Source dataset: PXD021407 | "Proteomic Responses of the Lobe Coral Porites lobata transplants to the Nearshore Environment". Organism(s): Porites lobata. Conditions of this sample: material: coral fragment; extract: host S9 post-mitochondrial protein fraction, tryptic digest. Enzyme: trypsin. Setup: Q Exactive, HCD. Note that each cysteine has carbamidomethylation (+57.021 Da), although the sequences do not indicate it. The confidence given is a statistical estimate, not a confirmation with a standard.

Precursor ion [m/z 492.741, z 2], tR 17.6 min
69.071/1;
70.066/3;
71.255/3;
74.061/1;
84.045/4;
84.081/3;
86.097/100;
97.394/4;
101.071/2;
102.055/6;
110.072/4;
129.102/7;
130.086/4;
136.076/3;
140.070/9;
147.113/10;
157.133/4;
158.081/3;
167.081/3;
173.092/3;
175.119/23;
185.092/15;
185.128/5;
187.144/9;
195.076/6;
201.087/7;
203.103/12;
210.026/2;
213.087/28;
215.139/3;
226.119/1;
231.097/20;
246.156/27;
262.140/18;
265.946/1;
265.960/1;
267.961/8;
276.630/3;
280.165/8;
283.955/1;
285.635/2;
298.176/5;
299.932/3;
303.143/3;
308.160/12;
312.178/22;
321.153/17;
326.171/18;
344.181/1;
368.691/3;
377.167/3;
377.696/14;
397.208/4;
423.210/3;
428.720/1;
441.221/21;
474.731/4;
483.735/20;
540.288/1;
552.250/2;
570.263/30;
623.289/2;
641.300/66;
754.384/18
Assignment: ETIAEEHR
Estimated probability: 0.99
Competing matches: -
Modifications: none | Formula: C40H65N13O16 | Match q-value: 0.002 | Source protein: Thypedin (PLOB_00027377, A0ABN8NT82) | Protein positions: 73-80 | Neutral mass: 983.467 Da | Order not fixed by the main ion series: E1-T2
What each peak is:
74.061 immonium T
84.045 immonium E-H2O
86.097 immonium L/I
102.055 a1
110.072 immonium H
157.133 int IA-CO
173.092 int AE-CO
175.119 y1
185.128 int IA
187.144 int TI-CO
201.087 int AE
203.103 a2
213.087 b2-H2O
215.139 int TI
231.097 b2
276.630 y4-H2O++
285.635 y4++
312.178 y2
321.153 y5++
326.171 b3-H2O
344.181 b3
368.691 y6-H2O++
377.696 y6++
397.208 b4-H2O
423.210 y3-H2O
441.221 y3
483.735 parent-H2O++
552.250 y4-H2O
570.263 y4
623.289 y5-H2O
641.300 y5
754.384 y6